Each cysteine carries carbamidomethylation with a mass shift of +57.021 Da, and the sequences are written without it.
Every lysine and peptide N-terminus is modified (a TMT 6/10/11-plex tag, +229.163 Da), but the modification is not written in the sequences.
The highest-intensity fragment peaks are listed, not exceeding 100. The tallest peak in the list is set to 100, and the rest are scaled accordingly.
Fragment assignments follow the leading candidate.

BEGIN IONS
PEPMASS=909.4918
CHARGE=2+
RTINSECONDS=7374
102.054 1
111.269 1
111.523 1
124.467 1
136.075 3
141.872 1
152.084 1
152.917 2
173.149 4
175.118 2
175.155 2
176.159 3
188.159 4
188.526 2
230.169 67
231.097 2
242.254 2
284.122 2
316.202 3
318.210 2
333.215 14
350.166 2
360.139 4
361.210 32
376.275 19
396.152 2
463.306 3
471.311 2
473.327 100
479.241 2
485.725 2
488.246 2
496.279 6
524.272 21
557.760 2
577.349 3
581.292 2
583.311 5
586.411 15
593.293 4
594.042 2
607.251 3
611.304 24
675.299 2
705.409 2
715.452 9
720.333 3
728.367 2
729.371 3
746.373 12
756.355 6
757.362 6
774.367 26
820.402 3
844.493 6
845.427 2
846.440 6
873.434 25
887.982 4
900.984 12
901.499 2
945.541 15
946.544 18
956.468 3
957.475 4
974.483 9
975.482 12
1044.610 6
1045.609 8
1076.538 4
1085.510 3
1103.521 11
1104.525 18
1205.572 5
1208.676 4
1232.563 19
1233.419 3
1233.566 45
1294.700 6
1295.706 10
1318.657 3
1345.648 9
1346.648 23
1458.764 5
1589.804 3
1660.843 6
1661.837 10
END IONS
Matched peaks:
mz,ion
376.28,y1 +K
473.33,y2 +P
586.41,y3 +L
715.45,y4 +E
844.49,y5 +E
945.54,y6 +T
1044.61,y7 +V
1294.70,y9 +SY
361.21,b1 +M
524.27,b2 +Y
611.30,b3 +S
774.37,b4 +Y
873.43,b5 +V
974.48,b6 +T
1103.52,b7 +E
1232.56,b8 +E
1345.65,b9 +L
593.29,b3-H2O
756.36,b4-H2O
956.47,b6-H2O
1085.51,b7-H2O
333.22,a1
496.28,a2
583.31,a3
746.37,a4
231.10,int(TE)
360.14,int(TEE)
102.05,E immonium
136.08,Y immonium
230.17,intact tag
Proposed sequence: MYSYVTEELPK 99%
Elemental formula: C78[13C]8H134N14[15N]2O24S
Explained intensity: 62%
Bond coverage: 10 of 10
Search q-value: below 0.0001
Organism: Felis catus

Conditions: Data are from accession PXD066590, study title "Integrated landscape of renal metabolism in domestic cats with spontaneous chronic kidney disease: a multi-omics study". Source organism: Felis catus. The sample: material: kidney cortex. The peptides come from proteins digested with trypsin. Acquisition instrument: Orbitrap Fusion Lumos.